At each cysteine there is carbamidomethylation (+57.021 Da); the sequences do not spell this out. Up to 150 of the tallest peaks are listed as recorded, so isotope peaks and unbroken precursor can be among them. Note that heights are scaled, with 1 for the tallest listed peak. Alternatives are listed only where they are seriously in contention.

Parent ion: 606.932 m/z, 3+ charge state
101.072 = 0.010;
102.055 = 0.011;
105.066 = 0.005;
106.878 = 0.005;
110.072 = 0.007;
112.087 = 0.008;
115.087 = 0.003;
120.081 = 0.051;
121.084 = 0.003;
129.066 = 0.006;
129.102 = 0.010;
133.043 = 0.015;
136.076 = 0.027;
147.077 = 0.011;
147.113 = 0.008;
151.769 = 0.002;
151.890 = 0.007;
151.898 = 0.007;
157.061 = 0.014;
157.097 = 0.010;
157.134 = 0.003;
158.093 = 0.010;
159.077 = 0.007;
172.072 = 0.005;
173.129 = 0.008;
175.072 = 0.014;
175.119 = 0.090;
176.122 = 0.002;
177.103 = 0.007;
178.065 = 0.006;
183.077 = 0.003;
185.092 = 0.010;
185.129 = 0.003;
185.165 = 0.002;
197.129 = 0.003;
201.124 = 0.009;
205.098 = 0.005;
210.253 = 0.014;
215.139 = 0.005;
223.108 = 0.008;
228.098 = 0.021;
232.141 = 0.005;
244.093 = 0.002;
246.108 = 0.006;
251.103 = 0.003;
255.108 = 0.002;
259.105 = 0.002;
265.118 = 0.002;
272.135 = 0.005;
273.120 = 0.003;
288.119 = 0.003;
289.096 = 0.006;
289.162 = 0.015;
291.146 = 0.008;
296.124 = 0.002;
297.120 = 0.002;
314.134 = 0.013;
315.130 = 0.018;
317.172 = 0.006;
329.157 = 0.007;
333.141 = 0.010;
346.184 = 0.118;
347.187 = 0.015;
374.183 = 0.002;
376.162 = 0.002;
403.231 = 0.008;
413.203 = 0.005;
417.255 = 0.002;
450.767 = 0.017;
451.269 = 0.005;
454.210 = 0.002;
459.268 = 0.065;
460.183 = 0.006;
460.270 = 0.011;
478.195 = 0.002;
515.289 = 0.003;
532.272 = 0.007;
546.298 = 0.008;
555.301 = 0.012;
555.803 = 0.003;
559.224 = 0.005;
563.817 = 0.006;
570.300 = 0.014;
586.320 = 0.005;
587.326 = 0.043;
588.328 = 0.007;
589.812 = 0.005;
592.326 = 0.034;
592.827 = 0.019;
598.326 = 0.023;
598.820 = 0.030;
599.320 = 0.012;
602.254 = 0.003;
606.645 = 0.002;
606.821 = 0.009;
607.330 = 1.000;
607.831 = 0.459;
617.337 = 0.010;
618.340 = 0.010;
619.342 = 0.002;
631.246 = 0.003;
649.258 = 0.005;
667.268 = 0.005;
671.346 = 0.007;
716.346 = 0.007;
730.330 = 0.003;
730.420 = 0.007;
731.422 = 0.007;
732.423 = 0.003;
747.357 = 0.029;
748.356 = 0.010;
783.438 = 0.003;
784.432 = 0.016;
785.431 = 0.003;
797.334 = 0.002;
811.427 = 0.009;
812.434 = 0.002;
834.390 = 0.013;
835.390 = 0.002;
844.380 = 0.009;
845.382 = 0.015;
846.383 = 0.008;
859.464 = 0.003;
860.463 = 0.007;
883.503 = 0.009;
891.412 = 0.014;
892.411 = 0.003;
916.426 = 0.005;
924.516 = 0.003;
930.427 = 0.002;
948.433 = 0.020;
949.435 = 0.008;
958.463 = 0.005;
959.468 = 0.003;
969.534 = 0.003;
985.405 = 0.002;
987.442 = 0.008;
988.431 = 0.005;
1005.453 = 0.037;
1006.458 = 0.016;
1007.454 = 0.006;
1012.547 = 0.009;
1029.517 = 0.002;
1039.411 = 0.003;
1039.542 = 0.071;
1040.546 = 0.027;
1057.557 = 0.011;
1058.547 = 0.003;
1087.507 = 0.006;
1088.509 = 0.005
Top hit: SSASYGGGFGGGSCQLGGGR
Probability: 0.99
Modified residues: only the fixed ones
Molecular formula: C73H111N25O28S
Share of listed intensity explained: 28%
Protein match: Keratin, type I cytoskeletal 13 (KRT13, P13646)
Residues: 8-27
Organism: Homo sapiens
Measured neutral mass: 1817.774 Da
Ions assigned:
101.072  Q immonium
112.087  R-NH3 immonium
120.081  F immonium
121.084  F immonium M+1
133.043  C(cam) immonium
136.076  Y immonium
147.077  a2
157.061  b2-H2O
158.093  y1-NH3
159.077  SA internal
172.072  GGG internal
175.072  b2
175.119  y1
176.122  y1 M+1
177.103  GF-CO internal
205.098  GF internal
223.108  SY-CO internal
228.098  b3-H2O
232.141  y2
246.108  b3
251.103  SY internal
259.105  GGGS internal
272.135  y3-NH3
289.096  CQ internal
289.162  y3
315.130  b4-H2O
329.157  y4-NH3
333.141  b4
346.184  y4
347.187  y4 M+1
374.183  y7++
459.268  y5
460.270  y5 M+1
478.195  b5-H2O
570.300  y6-NH3
587.326  y6
588.328  y6 M+1
649.258  b8-H2O
667.268  b8
730.330  y7-NH3
747.357  y7
748.356  y7 M+1
834.390  y8
835.390  y8 M+1
891.412  y9
892.411  y9 M+1
930.427  y10-H2O
948.433  y10
949.435  y10 M+1
985.405  b12
987.442  y11-H2O
988.431  y11-NH3
1005.453  y11
1006.458  y11 M+1
1007.454  y11 M+2

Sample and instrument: Source organism: Homo sapiens. Experimental condition: material: stimulated saliva; extract: LysC and trypsin digest; method: nano-LC C18 reversed phase, Q Exactive HF, top12 DDA HCD. Tandem mass spectra were obtained by HCD.